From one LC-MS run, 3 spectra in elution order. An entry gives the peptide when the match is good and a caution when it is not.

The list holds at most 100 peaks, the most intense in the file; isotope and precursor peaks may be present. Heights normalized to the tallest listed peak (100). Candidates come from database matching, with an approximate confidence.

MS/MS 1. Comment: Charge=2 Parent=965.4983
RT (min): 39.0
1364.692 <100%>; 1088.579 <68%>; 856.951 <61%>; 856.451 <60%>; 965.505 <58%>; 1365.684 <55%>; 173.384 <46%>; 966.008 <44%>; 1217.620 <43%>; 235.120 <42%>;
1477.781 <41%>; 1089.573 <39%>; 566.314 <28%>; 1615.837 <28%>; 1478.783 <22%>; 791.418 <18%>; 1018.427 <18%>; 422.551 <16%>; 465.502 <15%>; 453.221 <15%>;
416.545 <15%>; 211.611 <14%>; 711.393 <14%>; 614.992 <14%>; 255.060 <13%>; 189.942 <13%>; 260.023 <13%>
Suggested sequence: AFPHIFQ[+0.9840]PLSAMNSQIK
Posterior probability: 0.90
Other contenders: -
Modifications: deamidation on Q7
Chemical formula: C89H136N22O24S
Precursor error: +0.1 ppm
Explained intensity: 76%
From protein: Uncharacterized protein (FEAC_18960, A0A0D8FVY4)
Taxon: Ferrimicrobium acidiphilum
Observed mass: 1928.982 Da
Fragment ions:
int(PH): 235.120
b4+: 453.221
b5+: 566.314
y7+: 791.418
y15++: 856.451
y15++ iso1: 856.951
precursor++: 965.505
precursor++ iso1: 966.008
y10+: 1088.579
y10+ iso1: 1089.573
y11+: 1217.620
y12+: 1364.692
y12+ iso1: 1365.684
y13+: 1477.781
y13+ iso1: 1478.783

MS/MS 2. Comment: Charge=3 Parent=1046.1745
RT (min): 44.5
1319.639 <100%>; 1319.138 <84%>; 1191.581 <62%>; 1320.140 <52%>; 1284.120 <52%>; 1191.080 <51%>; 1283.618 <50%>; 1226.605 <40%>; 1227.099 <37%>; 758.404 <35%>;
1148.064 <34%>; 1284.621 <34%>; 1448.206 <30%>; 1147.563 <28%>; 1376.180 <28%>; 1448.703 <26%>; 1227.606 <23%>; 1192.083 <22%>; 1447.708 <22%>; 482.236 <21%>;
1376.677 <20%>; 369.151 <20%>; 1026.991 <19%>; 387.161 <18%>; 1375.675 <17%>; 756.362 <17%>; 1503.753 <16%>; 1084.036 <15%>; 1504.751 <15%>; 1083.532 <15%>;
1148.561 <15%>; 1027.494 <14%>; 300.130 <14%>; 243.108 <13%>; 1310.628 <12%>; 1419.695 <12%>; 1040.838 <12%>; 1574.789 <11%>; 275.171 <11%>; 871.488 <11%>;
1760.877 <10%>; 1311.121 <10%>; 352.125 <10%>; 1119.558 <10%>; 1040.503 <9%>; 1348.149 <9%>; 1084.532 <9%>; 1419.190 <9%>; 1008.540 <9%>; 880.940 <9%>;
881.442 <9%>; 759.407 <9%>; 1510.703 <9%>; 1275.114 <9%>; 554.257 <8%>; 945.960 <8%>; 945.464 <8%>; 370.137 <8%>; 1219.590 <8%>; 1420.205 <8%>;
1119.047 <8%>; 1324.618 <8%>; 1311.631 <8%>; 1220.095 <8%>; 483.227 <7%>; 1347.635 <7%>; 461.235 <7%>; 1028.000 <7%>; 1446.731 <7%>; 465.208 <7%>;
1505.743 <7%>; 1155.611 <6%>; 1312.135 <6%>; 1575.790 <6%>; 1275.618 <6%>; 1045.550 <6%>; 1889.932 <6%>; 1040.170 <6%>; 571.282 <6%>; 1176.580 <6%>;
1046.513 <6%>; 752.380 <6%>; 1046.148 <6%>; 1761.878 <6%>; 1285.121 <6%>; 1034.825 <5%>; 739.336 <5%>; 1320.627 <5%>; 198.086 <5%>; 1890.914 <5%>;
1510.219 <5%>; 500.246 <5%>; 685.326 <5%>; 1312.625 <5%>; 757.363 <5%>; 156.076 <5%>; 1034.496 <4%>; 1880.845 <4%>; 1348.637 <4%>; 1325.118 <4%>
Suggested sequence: [+57.0215]-ANGSIANASGALYEWAGGYAFHLPTVADAGK
Posterior probability: 0.55
Other contenders: -
Observed mass: 3135.502 Da
Fragment ions:
b2+: 243.108
y3+: 275.171
b3+: 300.130
b4-H2O+: 369.151
b4-NH3+: 370.137
b4+: 387.161
y5+: 461.235
b5-H2O+: 482.236
b5+: 500.246
b6-NH3+: 554.257
b6+: 571.282
b7+: 685.326
b8-NH3+: 739.336
y15++: 752.380
b8+: 756.362
b8+ iso1: 757.363
y8+: 758.404
y8+ iso1: 759.407
y9+: 871.488
y17++: 880.940
y17++ iso1: 881.442
y18++: 945.464
y18++ iso1: 945.960
y10+: 1008.540
y19++: 1026.991
y19++ iso1: 1027.494
y19++ iso2: 1028.000
precursor-H2O+++: 1040.170
precursor-H2O+++ iso1: 1040.503
precursor-H2O+++ iso2: 1040.838
y20++: 1083.532
y20++ iso1: 1084.036
y20++ iso2: 1084.532
y21++: 1119.047
y21++ iso1: 1119.558
y22++: 1147.563
y22++ iso1: 1148.064
y22++ iso2: 1148.561
y11+: 1155.611
y23++: 1191.080
y23++ iso1: 1191.581
y23++ iso2: 1192.083
y24++: 1226.605
y24++ iso1: 1227.099
y24++ iso2: 1227.606
y25-NH3++: 1275.114
y25-NH3++ iso1: 1275.618
y25++: 1283.618
y25++ iso1: 1284.120
y25++ iso2: 1284.621
y25++ iso3: 1285.121
y26-NH3++: 1310.628
y26-NH3++ iso1: 1311.121
y26-NH3++ iso2: 1311.631
y26-NH3++ iso3: 1312.135
y26++: 1319.138
y26++ iso1: 1319.639
y26++ iso2: 1320.140
y27++: 1375.675
y27++ iso1: 1376.180
y27++ iso2: 1376.677
y28++: 1419.190
y28++ iso1: 1419.695
y28++ iso2: 1420.205
y14+: 1446.731
y29++: 1447.708
y29++ iso1: 1448.206
y29++ iso2: 1448.703
y15+: 1503.753
y15+ iso1: 1504.751
y15+ iso2: 1505.743
y16+: 1574.789
y16+ iso1: 1575.790
y17+: 1760.877
y17+ iso1: 1761.878
y18+: 1889.932

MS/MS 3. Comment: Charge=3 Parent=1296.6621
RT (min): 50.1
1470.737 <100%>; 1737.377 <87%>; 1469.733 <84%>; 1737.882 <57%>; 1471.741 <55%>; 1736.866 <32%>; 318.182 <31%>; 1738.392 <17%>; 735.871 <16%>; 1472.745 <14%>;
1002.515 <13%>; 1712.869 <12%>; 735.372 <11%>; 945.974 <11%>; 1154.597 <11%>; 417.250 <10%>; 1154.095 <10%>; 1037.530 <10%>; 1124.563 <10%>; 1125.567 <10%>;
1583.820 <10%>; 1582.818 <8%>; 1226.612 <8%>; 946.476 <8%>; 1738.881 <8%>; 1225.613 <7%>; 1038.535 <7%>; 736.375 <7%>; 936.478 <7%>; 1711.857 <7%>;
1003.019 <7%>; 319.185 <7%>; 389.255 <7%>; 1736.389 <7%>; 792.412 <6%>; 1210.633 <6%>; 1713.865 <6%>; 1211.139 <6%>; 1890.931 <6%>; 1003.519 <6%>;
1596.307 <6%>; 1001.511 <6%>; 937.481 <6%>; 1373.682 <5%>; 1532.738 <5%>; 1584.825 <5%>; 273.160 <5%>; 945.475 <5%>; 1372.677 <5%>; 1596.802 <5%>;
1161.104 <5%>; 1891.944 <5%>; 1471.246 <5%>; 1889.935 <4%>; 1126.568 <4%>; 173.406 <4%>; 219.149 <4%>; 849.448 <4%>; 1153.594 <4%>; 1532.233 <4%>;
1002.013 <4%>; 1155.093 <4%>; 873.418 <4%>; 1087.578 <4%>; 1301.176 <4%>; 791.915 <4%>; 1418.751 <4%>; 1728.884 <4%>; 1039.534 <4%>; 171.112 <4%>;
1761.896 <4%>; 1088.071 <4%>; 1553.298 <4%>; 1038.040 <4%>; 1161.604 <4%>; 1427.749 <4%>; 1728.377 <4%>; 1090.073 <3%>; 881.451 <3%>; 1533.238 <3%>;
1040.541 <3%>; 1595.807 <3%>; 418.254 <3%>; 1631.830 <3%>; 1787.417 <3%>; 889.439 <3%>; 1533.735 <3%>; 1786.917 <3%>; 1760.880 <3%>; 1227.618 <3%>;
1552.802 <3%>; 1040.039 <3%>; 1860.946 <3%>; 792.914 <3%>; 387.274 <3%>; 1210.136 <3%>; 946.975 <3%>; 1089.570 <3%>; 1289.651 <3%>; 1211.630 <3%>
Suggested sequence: AVFVPNASYSGPVKPSLSQ[+0.9840]FVELPFTSTSAEFN[+0.9840]VLR
Posterior probability: 0.70
Other contenders: -
Observed mass: 3886.964 Da
Fragment ions:
b2+: 171.112
b3+: 318.182
b3+ iso1: 319.185
y3+: 387.274
a4+: 389.255
b4+: 417.250
b4+ iso1: 418.254
y13++: 735.372
y13++ iso1: 735.871
y13++ iso2: 736.375
y14++: 791.915
b16-H2O++: 792.412
b16-H2O++ iso1: 792.914
y7+: 849.448
y8+: 936.478
y8+ iso1: 937.481
y9+: 1037.530
y9+ iso1: 1038.535
y9+ iso2: 1039.534
y9+ iso3: 1040.541
y10+: 1124.563
y10+ iso1: 1125.567
y10+ iso2: 1126.568
b22++: 1153.594
b22++ iso1: 1154.095
b22++ iso2: 1154.597
b22++ iso3: 1155.093
b23++: 1210.136
b23++ iso1: 1210.633
b23++ iso2: 1211.139
b23++ iso3: 1211.630
y11+: 1225.613
y11+ iso1: 1226.612
y11+ iso2: 1227.618
b13+: 1289.651
y12+: 1372.677
y12+ iso1: 1373.682
y13+: 1469.733
y13+ iso1: 1470.737
y13+ iso2: 1471.741
y13+ iso3: 1472.745
y14+: 1582.818
b16-H2O+: 1583.820
b16-H2O+ iso1: 1584.825
y15+: 1711.857
y15+ iso1: 1712.869
y15+ iso2: 1713.865
y32++: 1736.389

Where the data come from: Organism of origin: Ferrimicrobium acidiphilum DSM 19497. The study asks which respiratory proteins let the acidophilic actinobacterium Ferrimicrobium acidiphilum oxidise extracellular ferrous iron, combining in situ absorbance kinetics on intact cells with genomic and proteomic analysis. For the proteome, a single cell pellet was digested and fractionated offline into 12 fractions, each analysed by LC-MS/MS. Recorded for this sample: strain: DSM 19497; material: cells. The proteins underwent trypsin digestion. Acquisition: HCD on Orbitrap Fusion.